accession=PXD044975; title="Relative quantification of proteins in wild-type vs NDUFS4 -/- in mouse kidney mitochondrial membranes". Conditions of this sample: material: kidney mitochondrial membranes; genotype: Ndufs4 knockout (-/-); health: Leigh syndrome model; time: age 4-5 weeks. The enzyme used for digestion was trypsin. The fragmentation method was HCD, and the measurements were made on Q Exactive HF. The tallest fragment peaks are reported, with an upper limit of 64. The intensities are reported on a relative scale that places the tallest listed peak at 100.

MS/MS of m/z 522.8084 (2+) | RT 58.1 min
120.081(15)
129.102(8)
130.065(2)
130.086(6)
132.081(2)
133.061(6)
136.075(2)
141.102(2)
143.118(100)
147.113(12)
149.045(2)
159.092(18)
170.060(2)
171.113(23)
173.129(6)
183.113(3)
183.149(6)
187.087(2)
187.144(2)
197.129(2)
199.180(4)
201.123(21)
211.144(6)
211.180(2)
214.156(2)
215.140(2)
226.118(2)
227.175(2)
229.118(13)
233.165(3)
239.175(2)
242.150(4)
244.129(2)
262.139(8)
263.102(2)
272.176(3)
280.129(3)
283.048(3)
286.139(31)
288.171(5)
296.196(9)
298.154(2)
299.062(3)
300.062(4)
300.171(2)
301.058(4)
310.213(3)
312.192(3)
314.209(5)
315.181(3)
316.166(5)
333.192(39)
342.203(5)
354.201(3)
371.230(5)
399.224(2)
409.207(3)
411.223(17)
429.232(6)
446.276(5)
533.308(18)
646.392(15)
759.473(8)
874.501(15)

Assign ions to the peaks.
y1 +K (147.113); y2 +W (333.192); y3 +I (446.276); y4 +S (533.308); y5 +I (646.392); y6 +L (759.473); y7 +D (874.501); b2 +GL (171.113); b3 +D (286.139); b4 +L (399.224); y1-H2O (129.102); y1-NH3 (130.086); y2-H2O (315.181); y2-NH3 (316.166); a2 (143.118); a4 (371.230); int IS-CO (173.129); int IS-H2O (183.113); int LI-CO (199.180); int IS (201.123); int LI (227.175); int LD (229.118); int IW-CO (272.176); int LIS-H2O (296.196); int IW (300.171); int LIS (314.209); int LDL (342.203); int DLIS (429.232); imm(W) (159.092)

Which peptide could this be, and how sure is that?
GLDLISIWK
Confidence: near certain

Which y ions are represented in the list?
y1, y2, y3, y4, y5, y6 and y7.

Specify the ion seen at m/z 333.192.
The peak at m/z 333.192 comes from y2, that is, the last 2 residues (WK), charge 1+.